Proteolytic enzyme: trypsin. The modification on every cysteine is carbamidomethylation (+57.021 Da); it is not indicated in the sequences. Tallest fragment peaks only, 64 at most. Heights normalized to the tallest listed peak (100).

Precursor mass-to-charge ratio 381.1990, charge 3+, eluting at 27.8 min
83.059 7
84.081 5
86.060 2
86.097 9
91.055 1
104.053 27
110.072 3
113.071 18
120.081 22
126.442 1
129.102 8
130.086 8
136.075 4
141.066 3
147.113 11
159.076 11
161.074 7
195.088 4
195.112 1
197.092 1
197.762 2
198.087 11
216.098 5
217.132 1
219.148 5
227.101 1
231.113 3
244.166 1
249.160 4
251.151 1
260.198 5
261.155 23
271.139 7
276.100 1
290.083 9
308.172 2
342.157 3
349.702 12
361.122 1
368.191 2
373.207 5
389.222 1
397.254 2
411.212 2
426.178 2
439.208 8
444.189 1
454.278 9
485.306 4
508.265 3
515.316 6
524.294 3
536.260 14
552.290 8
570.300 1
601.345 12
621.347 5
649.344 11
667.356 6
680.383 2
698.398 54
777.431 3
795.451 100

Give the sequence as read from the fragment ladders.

A precursor at m/z 381.1990 with charge 3+ means a neutral mass of 1140.575 Da.

Reading from the C-terminal end, the y series starts at water plus a proton (19.018):
y1 147.113: +128.095 = K
y2 260.198: +113.085 = L/I
y3 397.254: +137.056 = H
y4 454.278: +57.024 = G
y5 601.345: +147.067 = F
y6 698.398: +97.053 = P
y7 795.451: +97.053 = P
Going from the last y ion to the whole peptide (MH+): 346.13 = unidentified residues

Take a proton (1.007) as the start and read the b series from the N-terminus:
b2 159.076: +158.069 = tentatively A + S, or G + T, order unknown
b3 216.098: +57.022 = G
b5 444.189: +228.091 = tentatively M + P, or N + N, order unknown

Given the precursor mass, the b ion at 216.098 and the y ion at 795.451 break bonds that are 131.04 apart: M

Partial sequence: {158.069}GMPPFGHLK. I and L are not distinguished.

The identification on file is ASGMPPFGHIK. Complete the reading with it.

158.069 = AS (calculated 158.069)
Peptide mass: 1140.575 Da (calculated).

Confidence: firm, 99%
Assigned peaks:
84.08,imm(K-NH3)
86.10,imm(L/I)
104.05,imm(M)
110.07,imm(H)
120.08,imm(F)
129.10,y1-H2O
130.09,y1-NH3
141.07,b2-H2O
147.11,y1
159.08,b2
195.09,internal GH
195.11,internal PP
198.09,b3-H2O
216.10,b3
251.15,internal HI
260.20,y2
276.10,internal SGM
308.17,internal GHI
342.16,internal FGH
349.70,y6++
397.25,y3
426.18,b5-H2O
439.21,internal PFGH
444.19,b5
454.28,y4
536.26,internal PPFGH
552.29,internal PFGHI
601.35,y5
649.34,internal PPFGHI
698.40,y6
795.45,y7